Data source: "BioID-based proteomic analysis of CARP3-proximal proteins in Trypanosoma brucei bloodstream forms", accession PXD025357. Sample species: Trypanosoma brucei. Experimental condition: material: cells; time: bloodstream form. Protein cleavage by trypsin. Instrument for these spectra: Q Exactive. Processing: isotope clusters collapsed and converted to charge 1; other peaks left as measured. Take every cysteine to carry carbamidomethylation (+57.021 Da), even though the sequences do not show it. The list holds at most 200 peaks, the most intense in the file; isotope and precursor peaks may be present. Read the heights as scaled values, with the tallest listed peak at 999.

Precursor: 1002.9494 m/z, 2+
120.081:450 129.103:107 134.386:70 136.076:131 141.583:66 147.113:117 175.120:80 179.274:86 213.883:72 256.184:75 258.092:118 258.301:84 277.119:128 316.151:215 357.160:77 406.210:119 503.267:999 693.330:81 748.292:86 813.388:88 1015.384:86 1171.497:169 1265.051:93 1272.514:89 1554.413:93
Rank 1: SDIFEEIGWYMMPCVK (fairly confident)
Modifications: only the fixed ones; Formula: C91H133N19O26S3; Precursor mass error: +0.6 ppm; Intensity explained: 70%; Cleavages seen: 5 of 15; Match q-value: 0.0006; Source protein: Tb-292 membrane associated protein (Tb03.5L5.760, Q580S2); Location: 914-929; Protein's organism: Trypanosoma brucei; Measured neutral mass: 2003.884 Da; Residues whose order the peaks leave open: S1-I3, F4-I7, G8-M12, C14-V15
Matched peaks: 147.11 y1, 406.21 y3, 503.27 y4, 1171.50 y9, 316.15 b3, 129.10 y1-H2O, 258.09 PC internal, 277.12 FE internal, 357.16 PCV internal, 120.08 F immonium, 136.08 Y immonium